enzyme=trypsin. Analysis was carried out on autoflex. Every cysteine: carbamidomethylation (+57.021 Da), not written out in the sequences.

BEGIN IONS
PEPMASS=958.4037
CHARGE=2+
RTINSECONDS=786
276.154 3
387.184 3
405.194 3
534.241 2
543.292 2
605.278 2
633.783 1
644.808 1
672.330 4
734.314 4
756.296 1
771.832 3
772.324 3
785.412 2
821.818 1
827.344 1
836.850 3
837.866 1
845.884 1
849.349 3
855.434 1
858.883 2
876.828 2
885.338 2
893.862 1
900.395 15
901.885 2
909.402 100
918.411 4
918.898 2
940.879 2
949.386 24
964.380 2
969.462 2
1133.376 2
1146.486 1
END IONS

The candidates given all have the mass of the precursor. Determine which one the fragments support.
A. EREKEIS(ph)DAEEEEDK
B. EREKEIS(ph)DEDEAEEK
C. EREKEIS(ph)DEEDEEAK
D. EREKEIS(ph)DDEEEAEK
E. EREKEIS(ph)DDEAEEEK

Choice E, EREKEIS(ph)DDEAEEEK.

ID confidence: 0.90
Assignments:
276.15	y2
405.19	y3
534.24	y4
605.28	y5
734.31	y6
849.35	y7
964.38	y8
893.86	y14++
543.29	b4
672.33	b5
785.41	b6
756.30	b12++
885.34	b14++
387.18	y3-H2O
1146.49	y10-H3PO4
969.46	b8-H3PO4
771.83	b13-H3PO4++
876.83	b14-NH3++
909.40	p-H3PO4++
949.39	p-H2O++